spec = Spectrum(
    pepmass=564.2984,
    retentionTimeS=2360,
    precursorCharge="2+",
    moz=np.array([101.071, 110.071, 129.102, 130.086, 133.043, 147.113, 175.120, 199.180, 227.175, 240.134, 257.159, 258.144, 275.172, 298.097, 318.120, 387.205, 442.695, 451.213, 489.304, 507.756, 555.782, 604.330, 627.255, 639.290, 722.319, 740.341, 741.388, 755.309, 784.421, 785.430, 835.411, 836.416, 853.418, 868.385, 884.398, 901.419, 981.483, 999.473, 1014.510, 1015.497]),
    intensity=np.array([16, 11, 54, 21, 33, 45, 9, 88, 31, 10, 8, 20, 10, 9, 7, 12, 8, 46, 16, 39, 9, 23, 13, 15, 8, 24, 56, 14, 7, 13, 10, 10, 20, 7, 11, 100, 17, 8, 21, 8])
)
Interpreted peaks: 101.071 [immonium Q], 110.071 [immonium H], 129.102 [y1-H2O], 130.086 [y1-NH3], 133.043 [immonium C(cam)], 147.113 [y1], 199.180 [a2], 227.175 [b2], 257.159 [y2-H2O], 258.144 [y2-NH3], 275.172 [y2], 298.097 [internal C[Carbamidomethyl]H], 387.205 [b3], 442.695 [y7-NH3 2+], 451.213 [y7 2+], 489.304 [y4], 507.756 [y8 2+], 555.782 [prec-NH3 2+], 604.330 [y5], 639.290 [b5], 740.341 [b6], 741.388 [y6], 835.411 [b7-H2O], 836.416 [b7-H2O iso1], 853.418 [b7], 884.398 [y7-NH3], 901.419 [y7], 981.483 [b8], 1014.510 [y8]
ID: ILC[Carbamidomethyl]HDTLQK
ID confidence: 99%
Chemical formula: C48H82N14O15S | Monoisotopic mass: 1126.5805 Da | Precursor mass error: +1.6 ppm | Share of listed intensity explained: 88%

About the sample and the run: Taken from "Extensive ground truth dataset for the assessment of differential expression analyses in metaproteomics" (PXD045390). The proteins had been digested by trypsin. Spectra from Orbitrap Exploris 480, fragmentation method HCD.